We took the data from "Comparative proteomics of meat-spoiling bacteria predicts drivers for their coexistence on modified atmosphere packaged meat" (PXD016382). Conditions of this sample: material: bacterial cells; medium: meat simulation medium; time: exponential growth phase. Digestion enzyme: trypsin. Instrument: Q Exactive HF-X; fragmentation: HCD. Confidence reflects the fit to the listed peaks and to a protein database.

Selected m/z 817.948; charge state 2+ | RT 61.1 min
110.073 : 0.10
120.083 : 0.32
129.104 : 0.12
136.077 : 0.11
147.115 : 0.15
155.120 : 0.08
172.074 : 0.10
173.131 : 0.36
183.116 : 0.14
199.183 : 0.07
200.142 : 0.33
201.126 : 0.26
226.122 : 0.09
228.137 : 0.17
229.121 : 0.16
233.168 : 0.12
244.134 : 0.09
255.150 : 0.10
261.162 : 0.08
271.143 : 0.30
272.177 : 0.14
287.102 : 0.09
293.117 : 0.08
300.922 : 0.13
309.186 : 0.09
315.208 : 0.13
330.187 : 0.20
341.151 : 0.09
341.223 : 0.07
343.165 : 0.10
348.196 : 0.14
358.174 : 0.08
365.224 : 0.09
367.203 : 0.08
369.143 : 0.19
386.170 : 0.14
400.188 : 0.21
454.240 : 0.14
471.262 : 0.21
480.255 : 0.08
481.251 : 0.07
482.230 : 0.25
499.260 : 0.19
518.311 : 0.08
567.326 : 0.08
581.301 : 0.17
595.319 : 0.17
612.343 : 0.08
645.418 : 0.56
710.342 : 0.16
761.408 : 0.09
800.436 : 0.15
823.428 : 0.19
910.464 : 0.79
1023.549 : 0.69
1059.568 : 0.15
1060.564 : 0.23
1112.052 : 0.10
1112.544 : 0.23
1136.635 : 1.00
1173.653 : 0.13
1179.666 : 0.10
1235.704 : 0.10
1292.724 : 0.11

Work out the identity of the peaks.
147.12 y1 +K
365.22 y3 +AF
480.26 y4 +D
581.30 y5 +T
710.34 y6 +E
823.43 y7 +L
910.46 y8 +S
1023.55 y9 +L
1136.64 y10 +L
1235.70 y11 +V
1292.72 y12 +G
761.41 y14(2+) +DN
229.12 b2 +LD
343.17 b3 +N
400.19 b4 +G
499.26 b5 +V
612.34 b6 +L
129.10 y1-H2O
348.20 y3-NH3
481.25 b5-H2O
482.23 b5-NH3
595.32 b6-NH3
201.13 a2
471.26 a5
172.07 internal NG
271.14 internal NGV
287.10 internal DNG
386.17 internal DNGV
120.08 immonium F

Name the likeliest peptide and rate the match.
LDNGVLLSLETDAFK
Confidence in the match: 99%
Not ruled out: n/a

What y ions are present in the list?
y1, y3, y4, y5, y6, y7, y8, y9, y10, y11, y12 and y14.

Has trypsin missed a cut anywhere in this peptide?
There are none.

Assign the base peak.
m/z 1136.635, ion y10, the last 10 residues (LLSLETDAFK), charge 1+.